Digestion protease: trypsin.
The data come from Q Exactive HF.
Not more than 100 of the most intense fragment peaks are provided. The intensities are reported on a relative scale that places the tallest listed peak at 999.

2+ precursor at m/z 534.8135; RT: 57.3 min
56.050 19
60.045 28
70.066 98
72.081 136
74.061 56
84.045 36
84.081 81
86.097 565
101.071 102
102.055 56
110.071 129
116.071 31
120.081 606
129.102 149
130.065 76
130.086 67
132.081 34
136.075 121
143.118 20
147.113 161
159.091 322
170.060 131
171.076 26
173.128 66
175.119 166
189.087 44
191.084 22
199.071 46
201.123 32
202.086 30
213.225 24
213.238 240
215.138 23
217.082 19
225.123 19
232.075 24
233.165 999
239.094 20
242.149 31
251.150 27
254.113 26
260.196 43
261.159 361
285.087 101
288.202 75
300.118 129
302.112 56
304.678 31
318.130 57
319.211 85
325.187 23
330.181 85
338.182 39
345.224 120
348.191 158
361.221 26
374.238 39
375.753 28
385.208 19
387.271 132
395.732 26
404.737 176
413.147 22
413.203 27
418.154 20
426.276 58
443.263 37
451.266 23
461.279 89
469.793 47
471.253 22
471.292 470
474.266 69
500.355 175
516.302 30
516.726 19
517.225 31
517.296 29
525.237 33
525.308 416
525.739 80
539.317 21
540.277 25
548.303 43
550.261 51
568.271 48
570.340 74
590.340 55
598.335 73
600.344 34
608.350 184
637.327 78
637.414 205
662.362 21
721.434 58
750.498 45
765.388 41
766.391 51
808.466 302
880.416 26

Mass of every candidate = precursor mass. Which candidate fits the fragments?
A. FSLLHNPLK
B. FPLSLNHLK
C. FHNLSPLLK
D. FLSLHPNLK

D fits best.

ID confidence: confident
Marked peaks: S immonium 60.045; P immonium 70.066; K-NH3 immonium 84.081; L/I immonium 86.097; H immonium 110.071; F immonium 120.081; y1-H2O 129.102; y1-NH3 130.086; y1 147.113; LS-CO internal 173.128; LS internal 201.123; a2 233.165; LH internal 251.150; y2 260.196; b2 261.159; y5^2 304.678; PNL internal 325.187; b3-H2O 330.181; SLH internal 338.182; b3 348.191; y6^2 361.221; y3 374.238; y7-H2O^2 395.732; y7^2 404.737; b4-H2O 443.263; LSLH internal 451.266; b4 461.279; y4 471.292; a5 570.340; b5 598.335; y5 608.350; y6 721.434; y7 808.466